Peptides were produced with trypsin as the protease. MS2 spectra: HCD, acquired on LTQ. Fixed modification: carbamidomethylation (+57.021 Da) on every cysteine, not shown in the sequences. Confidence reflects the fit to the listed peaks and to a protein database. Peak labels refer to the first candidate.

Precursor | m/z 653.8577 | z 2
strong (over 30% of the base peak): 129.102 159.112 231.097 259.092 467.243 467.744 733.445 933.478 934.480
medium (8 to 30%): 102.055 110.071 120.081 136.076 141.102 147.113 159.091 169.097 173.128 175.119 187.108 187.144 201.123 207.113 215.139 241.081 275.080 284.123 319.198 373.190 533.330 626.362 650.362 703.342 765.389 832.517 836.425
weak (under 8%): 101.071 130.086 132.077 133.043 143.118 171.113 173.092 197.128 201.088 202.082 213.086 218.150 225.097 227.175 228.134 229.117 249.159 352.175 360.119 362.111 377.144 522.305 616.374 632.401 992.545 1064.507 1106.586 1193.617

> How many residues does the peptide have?
Its length is 12 residues.

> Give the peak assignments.
| m/z | ion |
|---|---|
| 147.113 | y(1) |
| 218.150 | y(2) |
| 319.198 | y(3) |
| 533.330 | y(5) |
| 632.401 | y(6) |
| 733.445 | y(7) |
| 832.517 | y(8) |
| 992.545 | y(9) |
| 1106.586 | y(10) |
| 1193.617 | y(11) |
| 201.123 | b(2) |
| 129.102 | y(1)-H2O |
| 130.086 | y(1)-NH3 |
| 173.128 | a(2) |
| 133.043 | immonium C(cam) |

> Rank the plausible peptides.
1. ISNCVTVTLTAK - 99%

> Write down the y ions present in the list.
y1, y2, y3, y5, y6, y7, y8, y9, y10 and y11.

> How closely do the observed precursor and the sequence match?
That is an error of +3.5 ppm, since the calculated m/z is 653.8554.

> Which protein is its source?
Putative retroelement pol polyprotein (At2g06950, Q9SLL4), residues 11 to 22.

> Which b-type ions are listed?
b2.